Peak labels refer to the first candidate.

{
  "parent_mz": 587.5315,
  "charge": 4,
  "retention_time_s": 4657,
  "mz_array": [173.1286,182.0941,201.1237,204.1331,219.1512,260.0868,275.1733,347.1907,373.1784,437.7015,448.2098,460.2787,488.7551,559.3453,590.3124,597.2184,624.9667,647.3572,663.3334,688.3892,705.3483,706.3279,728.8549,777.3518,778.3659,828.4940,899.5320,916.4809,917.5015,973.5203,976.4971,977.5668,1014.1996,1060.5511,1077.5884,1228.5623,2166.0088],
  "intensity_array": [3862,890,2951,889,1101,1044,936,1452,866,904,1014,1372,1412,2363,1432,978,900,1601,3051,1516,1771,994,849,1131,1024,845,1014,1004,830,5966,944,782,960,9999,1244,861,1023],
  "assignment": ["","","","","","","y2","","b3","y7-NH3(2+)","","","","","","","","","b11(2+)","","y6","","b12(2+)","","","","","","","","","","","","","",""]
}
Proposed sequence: KDEHKPQGELYMWDSIDQK - 0.90
PTMs: none
Elemental formula: C103H155N27O34S
Matched intensity: 14%
Bonds covered: 5 of 18
Species: Mus musculus
Observed mass: 2346.097 Da
Stretches of unproven order: K1-E3, H4-Y11, D14-D17, Q18-K19

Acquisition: Source species: Mus musculus. The protein sample was treated with trypsin for digestion. Acquisition: HCD on Orbitrap Exploris 480.